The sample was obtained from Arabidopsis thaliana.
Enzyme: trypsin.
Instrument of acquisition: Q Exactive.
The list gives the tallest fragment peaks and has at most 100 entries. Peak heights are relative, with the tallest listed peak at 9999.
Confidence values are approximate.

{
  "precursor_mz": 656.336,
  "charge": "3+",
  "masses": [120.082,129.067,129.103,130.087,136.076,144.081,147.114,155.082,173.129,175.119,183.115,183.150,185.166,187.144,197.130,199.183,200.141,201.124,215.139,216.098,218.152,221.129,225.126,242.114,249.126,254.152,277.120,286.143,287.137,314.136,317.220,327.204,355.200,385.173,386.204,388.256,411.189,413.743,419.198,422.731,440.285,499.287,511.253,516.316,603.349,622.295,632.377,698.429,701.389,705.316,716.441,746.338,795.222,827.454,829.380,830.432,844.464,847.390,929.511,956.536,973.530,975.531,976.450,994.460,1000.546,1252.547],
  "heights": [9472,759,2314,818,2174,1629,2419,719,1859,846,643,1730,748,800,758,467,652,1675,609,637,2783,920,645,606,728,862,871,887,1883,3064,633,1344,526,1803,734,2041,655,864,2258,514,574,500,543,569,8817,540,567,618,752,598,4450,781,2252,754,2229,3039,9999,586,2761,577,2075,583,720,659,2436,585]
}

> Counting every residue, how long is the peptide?
A total of 18 residues.

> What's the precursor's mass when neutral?
1965.986 Da, calculated as (m/z − 1.00728) × 3.

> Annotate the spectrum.
147.114 -> y1 +K, 218.152 -> y2 +A, 317.220 -> y3 +V, 388.256 -> y4 +A, 516.316 -> y5 +Q, 603.349 -> y6 +S, 716.441 -> y7 +I, 973.530 -> y9 +EQ, 215.139 -> b2 +LT, 419.198 -> b4 +GM[Oxidation], 746.338 -> b7 +PTE, 847.390 -> b8 +T, 994.460 -> b9 +F, 129.103 -> y1-H2O, 130.087 -> y1-NH3, 200.141 -> y2-H2O, 201.124 -> y2-NH3, 499.287 -> y5-NH3, 698.429 -> y7-H2O, 827.454 -> y8-NH3, 413.743 -> y8-H2O^2, 197.130 -> b2-H2O, 254.152 -> b3-H2O, 355.200 -> b4-CH4SO, 829.380 -> b8-H2O, 976.450 -> b9-H2O, 187.144 -> a2, 216.098 -> SQ internal, 221.129 -> TF-CO internal, 249.126 -> TF internal, 277.120 -> FE internal, 287.137 -> SQA internal, 386.204 -> SQAV internal, 705.316 -> PTETFE internal, 120.082 -> F immonium

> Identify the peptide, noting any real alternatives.
LTGM[Oxidation]PTETFEQISQAVAK
Estimated confidence: 99%

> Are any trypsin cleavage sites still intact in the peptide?
No site was missed.

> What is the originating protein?
Ribokinase (RBSK, A1A6H3), residues 262 to 279; the same sequence is also encoded elsewhere (other genes: 3).

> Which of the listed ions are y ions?
y1, y2, y3, y4, y5, y6, y7 and y9.